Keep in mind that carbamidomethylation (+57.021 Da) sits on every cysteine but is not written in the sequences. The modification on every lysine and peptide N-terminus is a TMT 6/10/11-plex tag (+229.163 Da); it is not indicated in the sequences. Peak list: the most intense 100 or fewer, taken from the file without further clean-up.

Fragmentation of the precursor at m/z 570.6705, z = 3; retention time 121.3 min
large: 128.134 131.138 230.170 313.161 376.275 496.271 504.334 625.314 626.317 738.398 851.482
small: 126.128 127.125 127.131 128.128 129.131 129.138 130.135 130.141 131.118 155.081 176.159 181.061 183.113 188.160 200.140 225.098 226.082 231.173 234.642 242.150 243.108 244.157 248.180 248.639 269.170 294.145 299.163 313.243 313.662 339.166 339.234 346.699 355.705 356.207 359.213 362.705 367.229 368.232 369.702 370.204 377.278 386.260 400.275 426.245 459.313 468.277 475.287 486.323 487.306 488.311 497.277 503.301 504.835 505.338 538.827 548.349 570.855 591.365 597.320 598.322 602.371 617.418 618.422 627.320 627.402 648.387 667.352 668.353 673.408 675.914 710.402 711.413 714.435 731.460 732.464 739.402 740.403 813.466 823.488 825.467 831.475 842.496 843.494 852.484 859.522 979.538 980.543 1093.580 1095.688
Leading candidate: HEEILQNLQK [99%]
Precursor mass error: +1.1 ppm
Bonds covered: 9 of 9
Source protein: CAP-Gly domain-containing linker protein 1 (CLIP1, P30622)
Taxon: Homo sapiens
Observed mass: 1708.990 Da
Ion assignments: 126.128 -> tag reporter; 127.125 -> tag reporter; 127.131 -> tag reporter; 128.128 -> tag reporter; 128.134 -> tag reporter; 129.131 -> tag reporter; 129.138 -> tag reporter; 130.135 -> tag reporter; 130.141 -> tag reporter; 131.138 -> tag reporter; 230.170 -> cleaved tag; 231.173 -> cleaved tag isotope; 242.150 -> internal-LQ; 243.108 -> internal-QN; 244.157 -> y2-NH3++; 248.639 -> b2++; 313.161 -> b3++; 313.662 -> b3++ isotope; 339.234 -> a1; 367.229 -> b1; 368.232 -> b1 isotope; 369.702 -> b4++; 370.204 -> b4++ isotope; 376.275 -> y1; 377.278 -> y1 isotope; 426.245 -> b5++; 468.277 -> a2; 486.323 -> y2-H2O; 487.306 -> y2-NH3; 488.311 -> y2-NH3 isotope; 496.271 -> b2; 497.277 -> b2 isotope; 504.334 -> y2; 505.338 -> y2 isotope; 597.320 -> a3; 598.322 -> a3 isotope; 617.418 -> y3; 618.422 -> y3 isotope; 625.314 -> b3; 626.317 -> b3 isotope; 627.320 -> b3 2nd isotope; 710.402 -> a4; 714.435 -> y4-NH3; 731.460 -> y4; 732.464 -> y4 isotope; 738.398 -> b4; 739.402 -> b4 isotope; 740.403 -> b4 2nd isotope; 823.488 -> a5; 842.496 -> y5-NH3; 843.494 -> y5-NH3 isotope; 851.482 -> b5; 852.484 -> b5 isotope; 859.522 -> y5; 979.538 -> b6; 980.543 -> b6 isotope; 1093.580 -> b7

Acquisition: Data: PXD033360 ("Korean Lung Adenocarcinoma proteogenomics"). Species sampled: Homo sapiens. Enzyme used for proteolysis: trypsin. The instrument was Q Exactive, and the fragmentation method was HCD.